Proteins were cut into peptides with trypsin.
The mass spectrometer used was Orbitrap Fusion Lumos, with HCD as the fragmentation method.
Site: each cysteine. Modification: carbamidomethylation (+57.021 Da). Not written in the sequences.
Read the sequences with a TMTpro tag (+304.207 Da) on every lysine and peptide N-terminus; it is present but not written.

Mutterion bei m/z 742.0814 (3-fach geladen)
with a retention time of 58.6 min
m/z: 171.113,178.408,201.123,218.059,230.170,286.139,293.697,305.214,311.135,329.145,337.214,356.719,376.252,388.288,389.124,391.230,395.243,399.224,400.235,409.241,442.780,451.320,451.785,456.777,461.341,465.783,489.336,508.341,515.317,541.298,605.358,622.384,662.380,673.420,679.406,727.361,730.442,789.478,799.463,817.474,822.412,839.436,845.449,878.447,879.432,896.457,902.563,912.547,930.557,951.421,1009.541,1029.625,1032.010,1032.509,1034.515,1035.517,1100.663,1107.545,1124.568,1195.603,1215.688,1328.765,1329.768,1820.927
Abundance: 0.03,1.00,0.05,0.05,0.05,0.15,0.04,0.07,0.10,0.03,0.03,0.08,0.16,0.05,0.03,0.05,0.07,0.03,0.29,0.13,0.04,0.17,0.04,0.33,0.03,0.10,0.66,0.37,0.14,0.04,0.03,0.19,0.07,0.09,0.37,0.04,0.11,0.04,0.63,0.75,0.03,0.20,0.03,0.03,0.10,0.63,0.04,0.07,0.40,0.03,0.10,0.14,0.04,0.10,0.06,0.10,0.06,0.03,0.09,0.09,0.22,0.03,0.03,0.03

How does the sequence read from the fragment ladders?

The precursor is at m/z 742.0814, its charge is 3+, and its neutral mass is 2223.222 Da.

y series read C-terminus first; origin at water plus a proton (19.018):
y1 451.320: +432.302 = K(+304.21)
y2 508.341: +57.021 = G
y3 622.384: +114.043 = N
y4 679.406: +57.022 = G
y5 839.436: +160.030 = C(+57.02)
y6 896.457: +57.021 = G
y7 1009.541: +113.084 = L/I
y8 1124.568: +115.027 = D
y9 1195.603: +71.035 = A
Final y -> MH+: 1028.63 = a stretch of undetermined residues

From the N-terminus, the b series, with one proton (1.007) as its origin:
b1 376.252: +375.245 = A with the terminal +304.21
b2 489.336: +113.084 = L/I
b4 673.420: +184.084 = a gap that may be P + S (this step gives no order)
b5 730.442: +57.022 = G
b6 817.474: +87.032 = S
b7 930.557: +113.083 = L/I
b8 1029.625: +99.068 = V
b9 1100.663: +71.038 = A
b10 1215.688: +115.025 = D
b11 1328.765: +113.077 = L/I

These steps get as far as AL[184.084]GSLVADLGCGNGK, leaving the gaps open. L is written for L/I.

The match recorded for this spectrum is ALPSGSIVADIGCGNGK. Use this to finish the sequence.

- PS: calculated 184.085, observed 184.084
Whole peptide: calculated 2223.218 Da, measured 2223.222.

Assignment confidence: 99%
Interpreted peaks:
451.320	y1
508.341	y2
622.384	y3
679.406	y4
839.436	y5
896.457	y6
1009.541	y7
1124.568	y8
1195.603	y9
376.252	b1
489.336	b2
673.420	b4
730.442	b5
817.474	b6
930.557	b7
1029.625	b8
1100.663	b9
1215.688	b10
1328.765	b11
605.358	y3-NH3
662.380	y4-NH3
822.412	y5-NH3
879.432	y6-NH3
1107.545	y8-NH3
799.463	b6-H2O
912.547	b7-H2O
461.341	a2
789.478	a6
902.563	a7
171.113	int(VA)
201.123	int(SI)
218.059	int(GC)
286.139	int(VAD)
329.145	int(PSGS)
389.124	int(GCGN)
399.224	int(IVAD)
541.298	int(PSGSIV)
305.214	whole tag
1329.768	b11 M+1